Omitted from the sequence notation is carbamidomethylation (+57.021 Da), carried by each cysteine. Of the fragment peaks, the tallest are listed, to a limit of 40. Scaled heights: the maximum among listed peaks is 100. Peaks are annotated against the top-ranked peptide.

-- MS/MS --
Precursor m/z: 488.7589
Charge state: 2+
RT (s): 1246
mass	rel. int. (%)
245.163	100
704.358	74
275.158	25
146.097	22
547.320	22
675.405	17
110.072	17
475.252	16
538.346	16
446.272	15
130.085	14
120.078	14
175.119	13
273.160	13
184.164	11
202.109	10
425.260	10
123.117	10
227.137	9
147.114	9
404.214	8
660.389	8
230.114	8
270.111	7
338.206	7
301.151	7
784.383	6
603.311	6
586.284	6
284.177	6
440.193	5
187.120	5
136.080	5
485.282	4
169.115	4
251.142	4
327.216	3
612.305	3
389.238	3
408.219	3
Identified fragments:
130.085 → y1-NH3
146.097 → a1
147.114 → y1
230.114 → TQ internal
245.163 → a2
273.160 → b2
301.151 → TQA internal
404.214 → y4
475.252 → y5
586.284 → y6-NH3
603.311 → y6
704.358 → y7
Peptide: [Delta:H(2)C(2)]-FVTQAEGAK
Estimated probability: 80%

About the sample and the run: Biological source: Homo sapiens. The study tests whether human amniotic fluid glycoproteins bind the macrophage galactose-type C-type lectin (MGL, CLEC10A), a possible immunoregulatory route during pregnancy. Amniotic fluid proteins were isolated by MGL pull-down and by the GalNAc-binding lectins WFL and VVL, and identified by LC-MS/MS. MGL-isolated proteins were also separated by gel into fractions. The digestion used trypsin. MS used: Orbitrap Exploris 480.